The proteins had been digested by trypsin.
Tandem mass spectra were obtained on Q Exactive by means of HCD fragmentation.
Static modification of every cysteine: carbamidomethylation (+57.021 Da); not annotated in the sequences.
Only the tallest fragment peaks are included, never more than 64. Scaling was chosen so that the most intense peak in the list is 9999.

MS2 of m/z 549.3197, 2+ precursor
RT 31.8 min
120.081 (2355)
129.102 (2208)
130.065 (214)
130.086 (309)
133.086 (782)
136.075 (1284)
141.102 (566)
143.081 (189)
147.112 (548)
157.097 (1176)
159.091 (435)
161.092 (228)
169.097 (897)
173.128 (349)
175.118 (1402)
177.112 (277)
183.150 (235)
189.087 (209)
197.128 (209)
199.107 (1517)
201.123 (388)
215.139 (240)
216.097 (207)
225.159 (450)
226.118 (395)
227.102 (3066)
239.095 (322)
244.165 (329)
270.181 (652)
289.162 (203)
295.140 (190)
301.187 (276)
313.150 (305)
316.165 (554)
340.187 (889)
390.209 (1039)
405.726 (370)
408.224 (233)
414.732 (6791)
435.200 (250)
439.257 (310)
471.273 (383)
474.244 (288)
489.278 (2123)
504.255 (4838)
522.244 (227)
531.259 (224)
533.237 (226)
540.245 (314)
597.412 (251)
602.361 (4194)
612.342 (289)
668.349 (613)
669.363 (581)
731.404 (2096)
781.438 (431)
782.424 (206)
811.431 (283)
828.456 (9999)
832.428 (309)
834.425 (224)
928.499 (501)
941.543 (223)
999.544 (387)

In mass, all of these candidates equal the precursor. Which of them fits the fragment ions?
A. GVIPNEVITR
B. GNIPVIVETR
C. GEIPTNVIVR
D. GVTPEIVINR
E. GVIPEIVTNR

GVIPEIVTNR (E). Matching b and y ions: 8 for A, 1 for B, 1 for C, 5 for D and 12 for E.

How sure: high
Identified fragments:
828.456,y7
414.732,y7^2+
602.361,y5
227.102,internal-PE
129.102,a2
489.278,y4
731.404,y6
199.107,internal-PE-CO
175.118,y1
157.097,b2
390.209,y3
340.187,internal-IPE
270.181,b3
201.123,internal-VT
471.273,y8^2+
405.726,y7-H2O^2+
173.128,internal-VT-CO
439.257,internal-VIPE
811.431,y7-NH3
941.543,y8
216.097,internal-TN
289.162,y2